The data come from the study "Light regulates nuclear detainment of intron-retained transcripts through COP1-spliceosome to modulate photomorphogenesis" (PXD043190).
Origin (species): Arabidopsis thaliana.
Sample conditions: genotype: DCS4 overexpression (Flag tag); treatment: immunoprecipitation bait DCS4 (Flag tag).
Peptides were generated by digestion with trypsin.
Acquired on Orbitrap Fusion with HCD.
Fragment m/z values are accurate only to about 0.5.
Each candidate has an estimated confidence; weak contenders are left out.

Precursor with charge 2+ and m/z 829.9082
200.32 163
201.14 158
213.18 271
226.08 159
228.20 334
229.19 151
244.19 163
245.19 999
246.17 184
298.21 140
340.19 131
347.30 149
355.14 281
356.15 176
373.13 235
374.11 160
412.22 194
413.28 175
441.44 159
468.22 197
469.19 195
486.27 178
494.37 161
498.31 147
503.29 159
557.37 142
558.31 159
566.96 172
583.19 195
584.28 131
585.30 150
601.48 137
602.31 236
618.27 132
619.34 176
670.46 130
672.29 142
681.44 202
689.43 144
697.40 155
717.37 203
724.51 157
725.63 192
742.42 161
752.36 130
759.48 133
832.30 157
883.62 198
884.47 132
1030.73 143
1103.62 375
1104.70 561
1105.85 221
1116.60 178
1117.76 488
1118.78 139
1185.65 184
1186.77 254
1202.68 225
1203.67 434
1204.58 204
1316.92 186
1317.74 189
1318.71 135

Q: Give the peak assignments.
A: 245.19: y2, 244.19: b2, 373.13: b3, 486.27: b4, 601.48: b5, 759.48: b7, 1103.62: b11, 1202.68: b12, 228.20: y2-NH3, 226.08: b2-H2O, 355.14: b3-H2O, 468.22: b4-H2O, 583.19: b5-H2O, 670.46: b6-H2O, 742.42: b7-NH3

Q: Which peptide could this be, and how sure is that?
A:
1. ENEIDSAGDGDVLVIL [99%]

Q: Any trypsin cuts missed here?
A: The peptide contains none.

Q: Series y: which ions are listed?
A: y2.

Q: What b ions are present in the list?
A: b2, b3, b4, b5, b7, b11 and b12.